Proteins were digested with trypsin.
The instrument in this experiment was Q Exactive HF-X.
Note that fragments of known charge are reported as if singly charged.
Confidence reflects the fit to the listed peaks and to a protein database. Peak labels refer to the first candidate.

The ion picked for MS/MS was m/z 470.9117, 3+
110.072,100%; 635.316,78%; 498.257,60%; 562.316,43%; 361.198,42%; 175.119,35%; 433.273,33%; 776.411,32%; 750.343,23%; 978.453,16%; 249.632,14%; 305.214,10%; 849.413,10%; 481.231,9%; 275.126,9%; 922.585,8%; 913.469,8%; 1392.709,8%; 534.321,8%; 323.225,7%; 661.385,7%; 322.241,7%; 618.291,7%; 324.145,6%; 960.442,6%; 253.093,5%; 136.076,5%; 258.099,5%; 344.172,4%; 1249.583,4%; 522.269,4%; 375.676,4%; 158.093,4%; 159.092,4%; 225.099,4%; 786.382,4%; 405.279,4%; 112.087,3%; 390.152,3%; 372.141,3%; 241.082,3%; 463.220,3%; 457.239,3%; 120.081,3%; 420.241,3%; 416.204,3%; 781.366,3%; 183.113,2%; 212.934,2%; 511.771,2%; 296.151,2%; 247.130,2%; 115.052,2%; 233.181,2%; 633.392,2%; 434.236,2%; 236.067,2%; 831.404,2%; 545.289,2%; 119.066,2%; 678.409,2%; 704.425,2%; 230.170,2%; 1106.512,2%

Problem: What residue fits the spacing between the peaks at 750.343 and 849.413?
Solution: The difference is 99.070, which corresponds to valine (V), residue mass 99.068.

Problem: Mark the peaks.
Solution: 175.119 (y1) | 361.198 (y2) | 498.257 (y3) | 249.632 (y3^2+) | 635.316 (y4) | 750.343 (y5) | 375.676 (y5^2+) | 849.413 (y6) | 978.453 (y7) | 433.273 (b1) | 562.316 (b2) | 661.385 (b3) | 776.411 (b4) | 913.469 (b5) | 457.239 (b5^2+) | 158.093 (y1-NH3) | 344.172 (y2-NH3) | 481.231 (y3-NH3) | 618.291 (y4-NH3) | 831.404 (y6-H2O) | 416.204 (y6-H2O^2+) | 960.442 (y7-H2O) | 545.289 (b2-NH3) | 405.279 (a1) | 534.321 (a2) | 633.392 (a3) | 225.099 (int. DH-CO) | 247.130 (int. HH-CO) | 253.093 (int. DH) | 275.126 (int. HH) | 296.151 (int. HW-CO) | 324.145 (int. HW) | 390.152 (int. DHH) | 110.072 (imm. H) | 112.087 (imm. R-NH3) | 159.092 (imm. W) | 305.214 (intact tag)

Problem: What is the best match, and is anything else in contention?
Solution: (+304.21)-QEVDHHWR (prob. 99%)

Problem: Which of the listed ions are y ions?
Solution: y1, y2, y3, y4, y5, y6 and y7.

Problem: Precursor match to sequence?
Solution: The calculated m/z equals 470.9114; accordingly, the error equals +0.6 ppm.

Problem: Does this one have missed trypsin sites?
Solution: None were missed.